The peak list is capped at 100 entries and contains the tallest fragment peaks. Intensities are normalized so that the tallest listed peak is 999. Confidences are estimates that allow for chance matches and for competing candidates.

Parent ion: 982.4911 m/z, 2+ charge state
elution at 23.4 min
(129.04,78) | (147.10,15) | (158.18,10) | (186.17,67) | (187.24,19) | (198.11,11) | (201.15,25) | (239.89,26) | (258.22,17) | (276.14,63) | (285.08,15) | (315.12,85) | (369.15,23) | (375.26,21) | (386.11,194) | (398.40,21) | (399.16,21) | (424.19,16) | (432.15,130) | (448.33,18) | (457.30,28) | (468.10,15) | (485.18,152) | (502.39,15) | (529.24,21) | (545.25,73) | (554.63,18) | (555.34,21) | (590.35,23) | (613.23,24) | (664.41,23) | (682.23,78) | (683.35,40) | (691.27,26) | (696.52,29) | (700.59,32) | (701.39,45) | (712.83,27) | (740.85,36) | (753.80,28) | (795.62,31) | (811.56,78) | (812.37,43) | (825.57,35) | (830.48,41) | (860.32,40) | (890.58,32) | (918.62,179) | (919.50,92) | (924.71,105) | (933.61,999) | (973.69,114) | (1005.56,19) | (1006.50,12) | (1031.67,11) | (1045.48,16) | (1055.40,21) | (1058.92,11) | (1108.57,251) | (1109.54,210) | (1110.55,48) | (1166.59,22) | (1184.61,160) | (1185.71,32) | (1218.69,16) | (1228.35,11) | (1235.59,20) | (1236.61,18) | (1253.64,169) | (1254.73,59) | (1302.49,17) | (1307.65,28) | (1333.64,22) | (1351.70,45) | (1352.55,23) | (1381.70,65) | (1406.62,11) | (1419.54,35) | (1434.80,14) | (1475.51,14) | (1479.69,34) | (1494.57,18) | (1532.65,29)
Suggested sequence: NAEAVKS(+79.97)PEKEGVLGVEK (prob. 95%)
Mods: phosphorylation on S7
Calculated monoisotopic mass: 1962.9663 Da
Mass error: +0.7 ppm
Matched intensity: 62%
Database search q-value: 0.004
Measured neutral mass: 1962.968 Da
Order not shown by the fragments: N1-A2, P8-K10, G12-V13
Peak assignments: [(129.04, "y1-H2O"), (147.10, "y1"), (186.17, "b2"), (276.14, "y2"), (315.12, "b3"), (369.15, "b4-NH3"), (375.26, "y3"), (386.11, "b4"), (432.15, "y4"), (457.30, "a5"), (485.18, "b5"), (545.25, "y5"), (613.23, "b6"), (682.23, "b7-H3PO4"), (701.39, "y7"), (825.57, "y15 2+"), (830.48, "y8"), (860.32, "b8-NH3"), (933.61, "precursor-H3PO4 2+"), (973.69, "precursor-H2O 2+"), (1166.59, "y11-H2O"), (1184.61, "y11"), (1185.71, "y11 iso1"), (1253.64, "y12-H3PO4"), (1254.73, "y12-H3PO4 iso1"), (1302.49, "b12-H2O"), (1333.64, "y12-H2O"), (1351.70, "y12"), (1352.55, "y12 iso1"), (1381.70, "y13-H3PO4"), (1419.54, "b13"), (1434.80, "b14-H3PO4"), (1479.69, "y13"), (1532.65, "b14")]

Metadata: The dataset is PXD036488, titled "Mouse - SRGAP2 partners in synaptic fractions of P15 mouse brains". The biological source of the sample is Mus musculus. Recorded for this sample: strain: Swiss; material: brain synaptic membrane fraction; time: postnatal day 15; extract: co-immunoprecipitation, on-bead tryptic digest. The protein sample was treated with trypsin for digestion. Instrument = Orbitrap Fusion; fragmentation = HCD. Fragments were measured at unit resolution, so match them within 0.5 m/z.